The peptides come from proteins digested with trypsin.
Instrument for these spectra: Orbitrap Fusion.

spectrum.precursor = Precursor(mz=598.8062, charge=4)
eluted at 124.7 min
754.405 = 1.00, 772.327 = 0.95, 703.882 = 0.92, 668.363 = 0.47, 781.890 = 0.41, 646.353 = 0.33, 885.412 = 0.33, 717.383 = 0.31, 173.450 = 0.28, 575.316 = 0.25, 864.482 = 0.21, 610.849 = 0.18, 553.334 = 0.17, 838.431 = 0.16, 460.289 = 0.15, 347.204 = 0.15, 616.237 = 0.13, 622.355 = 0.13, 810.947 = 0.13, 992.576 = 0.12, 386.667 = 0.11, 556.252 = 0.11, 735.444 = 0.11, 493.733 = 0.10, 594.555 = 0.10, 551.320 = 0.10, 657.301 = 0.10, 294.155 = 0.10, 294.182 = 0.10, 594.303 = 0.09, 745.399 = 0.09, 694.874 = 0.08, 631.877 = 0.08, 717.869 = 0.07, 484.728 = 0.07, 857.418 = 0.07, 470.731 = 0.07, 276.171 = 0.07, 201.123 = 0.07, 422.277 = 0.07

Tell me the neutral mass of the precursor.
Result 2391.196 Da; calc: (m/z − 1.00728) × 4.

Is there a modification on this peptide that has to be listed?
No.

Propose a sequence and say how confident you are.
GVHFDTDLTADDLKELAEKFK 0.99

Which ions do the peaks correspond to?
754.405 is y13(2+) | 772.327 is b7 | 703.882 is y12(2+) | 668.363 is y11(2+) | 885.412 is b8 | 864.482 is y7 | 610.849 is y10(2+) | 553.334 is y9(2+) | 622.355 is y5 | 810.947 is y14(2+) | 992.576 is y8 | 386.667 is b7(2+) | 556.252 is b5 | 735.444 is y6 | 493.733 is b9(2+) | 594.555 is precursor-NH3(4+) | 551.320 is y4 | 657.301 is b6 | 294.155 is b3 | 294.182 is y2 | 594.303 is precursor-H2O(4+) | 745.399 is y13-H2O(2+) | 694.874 is y12-H2O(2+) | 484.728 is b9-H2O(2+) | 857.418 is a8 | 422.277 is y3
Probable second peptide in the scan: FKGALEQSVKDTEELAADLATR, 4+, precursor 598.81. Ions: 276.171 is b2 | 347.204 is y3 | 460.289 is y4 | 575.316 is y5 | 646.353 is b6